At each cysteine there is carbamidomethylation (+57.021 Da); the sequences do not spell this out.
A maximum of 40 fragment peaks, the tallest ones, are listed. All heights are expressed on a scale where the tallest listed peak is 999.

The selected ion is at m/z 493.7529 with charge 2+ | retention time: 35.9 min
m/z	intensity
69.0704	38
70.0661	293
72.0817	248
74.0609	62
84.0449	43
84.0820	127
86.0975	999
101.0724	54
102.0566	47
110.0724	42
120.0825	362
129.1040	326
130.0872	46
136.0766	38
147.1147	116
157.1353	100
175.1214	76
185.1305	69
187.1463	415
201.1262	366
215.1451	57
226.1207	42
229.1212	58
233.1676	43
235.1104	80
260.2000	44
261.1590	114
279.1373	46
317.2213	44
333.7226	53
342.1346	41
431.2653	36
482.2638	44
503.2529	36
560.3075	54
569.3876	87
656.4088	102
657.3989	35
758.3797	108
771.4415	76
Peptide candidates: no confident match

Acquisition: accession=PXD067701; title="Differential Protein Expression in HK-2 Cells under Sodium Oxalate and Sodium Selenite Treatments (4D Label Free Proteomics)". The sample was obtained from Homo sapiens. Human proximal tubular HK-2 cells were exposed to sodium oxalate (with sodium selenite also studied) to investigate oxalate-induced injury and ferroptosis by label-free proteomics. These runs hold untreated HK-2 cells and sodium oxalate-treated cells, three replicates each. Sample conditions: strain: HK-2; material: cells; treatment: sodium oxalate. Digested with trypsin. Setup: Q Exactive, HCD.